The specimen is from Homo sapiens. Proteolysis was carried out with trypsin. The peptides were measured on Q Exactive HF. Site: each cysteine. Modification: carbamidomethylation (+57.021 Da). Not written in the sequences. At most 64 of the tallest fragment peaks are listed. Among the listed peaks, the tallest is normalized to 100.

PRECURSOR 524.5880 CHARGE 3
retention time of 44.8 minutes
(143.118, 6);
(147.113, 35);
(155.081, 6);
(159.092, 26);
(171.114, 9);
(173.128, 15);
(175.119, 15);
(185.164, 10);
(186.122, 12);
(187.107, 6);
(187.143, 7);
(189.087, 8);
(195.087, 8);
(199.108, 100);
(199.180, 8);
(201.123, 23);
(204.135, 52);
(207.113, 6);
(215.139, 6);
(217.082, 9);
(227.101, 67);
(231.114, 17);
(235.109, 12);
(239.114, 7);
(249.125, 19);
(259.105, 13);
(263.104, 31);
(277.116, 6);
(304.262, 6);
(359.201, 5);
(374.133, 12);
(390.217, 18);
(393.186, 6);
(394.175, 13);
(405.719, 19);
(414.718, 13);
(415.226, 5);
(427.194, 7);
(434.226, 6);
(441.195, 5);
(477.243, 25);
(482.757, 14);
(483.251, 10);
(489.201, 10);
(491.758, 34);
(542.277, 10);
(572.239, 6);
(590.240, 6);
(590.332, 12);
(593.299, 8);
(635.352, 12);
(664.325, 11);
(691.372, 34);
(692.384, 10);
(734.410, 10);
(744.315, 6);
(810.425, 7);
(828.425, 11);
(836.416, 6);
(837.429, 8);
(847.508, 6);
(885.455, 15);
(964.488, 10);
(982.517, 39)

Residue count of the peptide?
The peptide is 14 residues long.

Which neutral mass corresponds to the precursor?
1570.742 Da, which is the difference m/z − 1.00728 multiplied by 3.

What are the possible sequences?
PEFDTPGHTLSWGK (prob. 99%)

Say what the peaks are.
a2: 199.11
b2: 227.10
y2: 204.14
y9: 982.52
y1: 147.11
y9²⁺: 491.76
y6: 691.37
int(FD): 263.10
imm(W): 159.09
y4: 477.24
int(LS): 201.12
int(EF-CO): 249.13
y7-H2O²⁺: 405.72
y3: 390.22
int(LS-CO): 173.13
y8: 885.46
y9-H2O²⁺: 482.76
y7²⁺: 414.72
int(EF-H2O): 259.11
y2-H2O: 186.12
y5: 590.33
int(FD-CO): 235.11
y7: 828.43
y12-H2O²⁺: 664.33
y9-H2O: 964.49
y9-NH3²⁺: 483.25
y10²⁺: 542.28
b4: 489.20
int(DT): 217.08
int(PGHTLS): 593.30
int(GH): 195.09
int(DT-CO): 189.09
int(TL-CO): 187.14
int(HT): 239.11
y7-H2O: 810.43
b5-H2O: 572.24
y2-NH3: 187.11
y8-H2O²⁺: 434.23
int(TPGH): 393.19
b5: 590.24
int(TL): 215.14
int(EF): 277.12
b7: 744.32
int(PG): 155.08
b8²⁺: 441.20